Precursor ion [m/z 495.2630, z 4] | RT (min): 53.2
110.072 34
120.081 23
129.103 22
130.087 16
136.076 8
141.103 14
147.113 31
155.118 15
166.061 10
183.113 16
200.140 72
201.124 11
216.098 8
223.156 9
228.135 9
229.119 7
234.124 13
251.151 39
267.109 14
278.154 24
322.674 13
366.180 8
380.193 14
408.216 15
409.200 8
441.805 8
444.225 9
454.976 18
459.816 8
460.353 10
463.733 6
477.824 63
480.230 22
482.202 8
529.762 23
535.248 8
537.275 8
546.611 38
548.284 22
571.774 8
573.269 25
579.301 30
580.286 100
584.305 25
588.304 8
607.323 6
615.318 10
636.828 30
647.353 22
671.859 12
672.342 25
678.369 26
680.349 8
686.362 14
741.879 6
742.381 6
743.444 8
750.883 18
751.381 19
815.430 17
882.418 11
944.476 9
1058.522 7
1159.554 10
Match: NILHEVITNEHVVAMMK
Confidence: 99%
Other candidates: none
Calculated mass: 1977.0176 Da
Mass error: +2.7 ppm
Explained intensity: 66%
Backbone bonds with an ion: 14 of 16
Protein match: GON-4-like protein (GON4L, Q3T8J9)
Residues: 293-309
Precursor neutral mass: 1977.023 Da
Order taken from the database: N1-I2, A14-M15
Matched peaks: 580.286 (y10++), 200.140 (a2), 251.151 (LH internal), 546.611 (y14+++), 110.072 (imm H), 147.113 (y1), 579.301 (y5), 636.828 (y11++), 678.369 (y6), 584.305 (y15+++), 278.154 (y2), 529.762 (y9++), 129.103 (y1-H2O), 480.230 (y4), 751.381 (y13++ 13C), 750.883 (y13++), 815.430 (y7), 130.087 (y1-NH3), 408.216 (y7++), 380.193 (LHE internal), 267.109 (HE internal), 686.362 (y12++), 201.124 (EV-CO internal), 1159.554 (y10), 228.135 (b2), 944.476 (y8), 223.156 (LH-CO internal), 571.774 (y10-NH3++), 482.202 (TNEH internal), 366.180 (HEV internal), 216.098 (TN internal), 1058.522 (y9), 229.119 (EV internal), 742.381 (y13-H2O++ 13C), 463.733 (y8-H2O++), 741.879 (y13-H2O++), 607.323 (b5)

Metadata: The biological material was derived from Homo sapiens. The proteins had been digested by trypsin. Method used for fragmentation: HCD.